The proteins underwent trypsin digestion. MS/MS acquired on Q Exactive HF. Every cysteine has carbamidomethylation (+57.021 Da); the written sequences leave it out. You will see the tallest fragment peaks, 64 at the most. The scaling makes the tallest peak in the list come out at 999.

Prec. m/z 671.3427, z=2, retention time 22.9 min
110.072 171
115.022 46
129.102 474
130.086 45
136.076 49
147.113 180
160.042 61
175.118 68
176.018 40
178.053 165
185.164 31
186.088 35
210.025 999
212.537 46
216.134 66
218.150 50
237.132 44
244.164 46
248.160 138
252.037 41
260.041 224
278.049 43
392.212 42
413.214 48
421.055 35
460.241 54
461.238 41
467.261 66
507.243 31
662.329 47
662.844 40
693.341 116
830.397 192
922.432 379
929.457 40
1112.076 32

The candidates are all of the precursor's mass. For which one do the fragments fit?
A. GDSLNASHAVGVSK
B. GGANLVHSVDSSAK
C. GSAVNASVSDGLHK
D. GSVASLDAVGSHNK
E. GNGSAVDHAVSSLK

The answer is B, GGANLVHSVDSSAK. Ion types: b and y; matched: 1 for A, 9 for B, 1 for C, 1 for D and 1 for E.

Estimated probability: 0.99
Annotation: {"y1-H2O": 129.102, "y8": 830.397, "y1": 147.113, "immonium H": 110.072, "y7": 693.341, "y2": 218.150, "b5": 413.214, "parent-H2O^2": 662.329, "y1-NH3": 130.086, "y4": 392.212, "y9": 929.457, "b3": 186.088, "y5": 507.243}